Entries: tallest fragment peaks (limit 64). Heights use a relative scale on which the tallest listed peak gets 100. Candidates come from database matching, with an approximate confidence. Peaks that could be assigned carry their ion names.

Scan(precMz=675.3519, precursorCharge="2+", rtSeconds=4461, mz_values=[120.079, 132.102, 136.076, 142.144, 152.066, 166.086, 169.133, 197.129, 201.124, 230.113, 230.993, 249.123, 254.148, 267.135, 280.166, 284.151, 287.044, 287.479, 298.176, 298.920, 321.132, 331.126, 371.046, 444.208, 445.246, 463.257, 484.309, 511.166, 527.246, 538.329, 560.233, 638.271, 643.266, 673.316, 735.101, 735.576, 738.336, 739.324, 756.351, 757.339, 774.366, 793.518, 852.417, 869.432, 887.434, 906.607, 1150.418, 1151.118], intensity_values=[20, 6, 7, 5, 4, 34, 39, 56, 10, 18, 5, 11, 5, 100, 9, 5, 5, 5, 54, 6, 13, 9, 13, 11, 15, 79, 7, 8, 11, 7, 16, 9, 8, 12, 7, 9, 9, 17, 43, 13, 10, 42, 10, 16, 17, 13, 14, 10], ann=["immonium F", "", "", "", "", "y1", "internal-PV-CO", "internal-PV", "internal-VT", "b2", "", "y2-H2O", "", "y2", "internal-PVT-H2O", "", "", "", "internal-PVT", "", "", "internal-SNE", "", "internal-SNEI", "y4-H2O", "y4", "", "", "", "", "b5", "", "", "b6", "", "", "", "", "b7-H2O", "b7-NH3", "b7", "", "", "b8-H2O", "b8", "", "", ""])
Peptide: TQSNEITIPVTF, 99%
PTMs: none | Elemental formula: C60H96N14O21 | Precursor mass error: +1.3 ppm | Matched intensity: 70% | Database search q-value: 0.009 | Source protein: Heat shock protein beta-1 (HSPB1, P04792) | Position in protein: 174-185 | Protein's organism: Homo sapiens | Neutral mass: 1348.689 Da

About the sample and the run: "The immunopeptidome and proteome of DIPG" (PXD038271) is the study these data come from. The sample under study is from Homo sapiens. Recorded for this sample: strain: SU-DIPG43; material: cultured cells; health: diffuse intrinsic pontine glioma; medium: tumor stem medium; extract: HLA-A2 peptide pull-down (BB7.2); method: Q Exactive Plus, nanoLC-MS/MS DDA. No digest: the peptides were measured without adding a protease.